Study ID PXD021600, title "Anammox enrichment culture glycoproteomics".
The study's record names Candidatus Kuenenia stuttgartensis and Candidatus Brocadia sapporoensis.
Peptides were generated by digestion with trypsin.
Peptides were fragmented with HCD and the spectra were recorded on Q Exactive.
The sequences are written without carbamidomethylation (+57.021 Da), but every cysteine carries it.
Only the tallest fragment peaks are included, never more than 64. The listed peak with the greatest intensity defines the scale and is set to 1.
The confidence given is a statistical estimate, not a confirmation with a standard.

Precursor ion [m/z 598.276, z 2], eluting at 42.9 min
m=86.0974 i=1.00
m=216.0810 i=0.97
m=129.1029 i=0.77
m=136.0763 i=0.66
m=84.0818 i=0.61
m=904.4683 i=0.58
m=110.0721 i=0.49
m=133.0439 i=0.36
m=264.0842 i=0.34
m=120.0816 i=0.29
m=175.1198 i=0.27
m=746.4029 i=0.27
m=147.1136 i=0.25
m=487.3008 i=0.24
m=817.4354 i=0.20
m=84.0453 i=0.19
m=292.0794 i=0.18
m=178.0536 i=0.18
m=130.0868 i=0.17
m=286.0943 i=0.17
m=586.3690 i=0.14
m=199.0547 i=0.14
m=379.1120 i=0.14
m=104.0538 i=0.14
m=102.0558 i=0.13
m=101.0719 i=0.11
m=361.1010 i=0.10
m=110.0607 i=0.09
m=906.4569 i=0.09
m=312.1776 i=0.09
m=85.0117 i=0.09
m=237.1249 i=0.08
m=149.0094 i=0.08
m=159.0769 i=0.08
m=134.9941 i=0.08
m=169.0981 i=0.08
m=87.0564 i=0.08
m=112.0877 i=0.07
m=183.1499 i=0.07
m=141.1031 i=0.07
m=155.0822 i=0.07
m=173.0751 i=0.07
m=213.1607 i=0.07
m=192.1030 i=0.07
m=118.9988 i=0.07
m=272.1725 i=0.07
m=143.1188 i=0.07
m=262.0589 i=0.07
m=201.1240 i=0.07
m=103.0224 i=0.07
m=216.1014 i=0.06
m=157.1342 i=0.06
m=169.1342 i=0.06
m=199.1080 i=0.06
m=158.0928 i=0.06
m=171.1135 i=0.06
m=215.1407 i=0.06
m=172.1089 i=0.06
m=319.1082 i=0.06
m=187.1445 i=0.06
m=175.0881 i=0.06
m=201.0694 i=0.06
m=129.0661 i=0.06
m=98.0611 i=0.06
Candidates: not identified
Measured neutral mass: 1194.537 Da